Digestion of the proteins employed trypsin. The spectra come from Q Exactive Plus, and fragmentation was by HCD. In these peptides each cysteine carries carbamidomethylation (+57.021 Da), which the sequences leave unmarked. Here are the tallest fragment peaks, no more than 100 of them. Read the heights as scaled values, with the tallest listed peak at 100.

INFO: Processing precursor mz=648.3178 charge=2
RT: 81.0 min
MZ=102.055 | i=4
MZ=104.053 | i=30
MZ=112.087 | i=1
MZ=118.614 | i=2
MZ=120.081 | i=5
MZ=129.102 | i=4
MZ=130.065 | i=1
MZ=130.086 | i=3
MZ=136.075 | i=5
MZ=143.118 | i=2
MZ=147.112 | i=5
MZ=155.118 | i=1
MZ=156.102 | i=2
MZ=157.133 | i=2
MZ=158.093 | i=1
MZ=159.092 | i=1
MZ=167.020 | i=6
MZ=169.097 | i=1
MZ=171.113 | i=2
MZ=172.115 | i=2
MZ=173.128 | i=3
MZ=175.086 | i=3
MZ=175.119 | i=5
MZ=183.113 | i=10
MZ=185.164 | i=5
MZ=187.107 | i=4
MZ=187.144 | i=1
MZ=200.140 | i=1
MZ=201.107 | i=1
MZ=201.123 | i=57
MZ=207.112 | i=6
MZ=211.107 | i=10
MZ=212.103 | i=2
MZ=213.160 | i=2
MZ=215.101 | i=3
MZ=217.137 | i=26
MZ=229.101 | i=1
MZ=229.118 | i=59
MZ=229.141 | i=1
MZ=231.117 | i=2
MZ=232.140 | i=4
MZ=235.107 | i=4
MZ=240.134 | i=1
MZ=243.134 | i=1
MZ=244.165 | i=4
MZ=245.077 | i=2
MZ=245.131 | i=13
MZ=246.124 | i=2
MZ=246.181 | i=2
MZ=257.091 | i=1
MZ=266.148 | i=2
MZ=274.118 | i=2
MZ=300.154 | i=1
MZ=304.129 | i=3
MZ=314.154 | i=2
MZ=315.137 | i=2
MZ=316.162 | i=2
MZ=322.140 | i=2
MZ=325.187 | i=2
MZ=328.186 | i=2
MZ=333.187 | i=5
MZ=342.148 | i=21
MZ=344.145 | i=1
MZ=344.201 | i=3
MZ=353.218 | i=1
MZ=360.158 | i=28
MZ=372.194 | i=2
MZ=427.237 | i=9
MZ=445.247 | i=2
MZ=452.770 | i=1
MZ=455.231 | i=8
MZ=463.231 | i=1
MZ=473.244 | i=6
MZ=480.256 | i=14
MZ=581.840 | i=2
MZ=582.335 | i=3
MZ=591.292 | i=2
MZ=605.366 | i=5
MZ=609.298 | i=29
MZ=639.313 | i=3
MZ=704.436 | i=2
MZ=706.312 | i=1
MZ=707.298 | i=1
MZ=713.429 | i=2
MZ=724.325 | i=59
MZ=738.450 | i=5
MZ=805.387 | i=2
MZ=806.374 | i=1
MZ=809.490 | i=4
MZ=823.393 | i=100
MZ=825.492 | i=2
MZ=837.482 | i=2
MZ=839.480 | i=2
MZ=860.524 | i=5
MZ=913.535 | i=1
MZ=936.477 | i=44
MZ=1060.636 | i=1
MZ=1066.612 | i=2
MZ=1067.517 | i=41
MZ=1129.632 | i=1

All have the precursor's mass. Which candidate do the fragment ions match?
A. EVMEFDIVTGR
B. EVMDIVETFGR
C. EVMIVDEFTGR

C fits best.

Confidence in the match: 99%
Identified fragments: a1+ 102.055 | imm M 104.053 | imm R-NH3 112.087 | imm F 120.081 | y1-NH3+ 158.093 | y1+ 175.119 | IV-CO internal 185.164 | VD-CO internal 187.107 | a2+ 201.123 | b2-H2O+ 211.107 | IV internal 213.160 | VD internal 215.101 | MI-CO internal 217.137 | b2+ 229.118 | VM internal 231.117 | y2+ 232.140 | DE internal 245.077 | MI internal 245.131 | y3-NH3+ 316.162 | IVD internal 328.186 | y3+ 333.187 | b3-H2O+ 342.148 | VDE internal 344.145 | VMI internal 344.201 | b3+ 360.158 | a4+ 445.247 | b4-H2O+ 455.231 | y4-NH3+ 463.231 | b4+ 473.244 | y4+ 480.256 | y5-H2O+ 591.292 | y5+ 609.298 | precursor-H2O++ 639.313 | y6-H2O+ 706.312 | y6-NH3+ 707.298 | y6+ 724.325 | y7-H2O+ 805.387 | y7-NH3+ 806.374 | y7+ 823.393 | y8+ 936.477 | y9+ 1067.517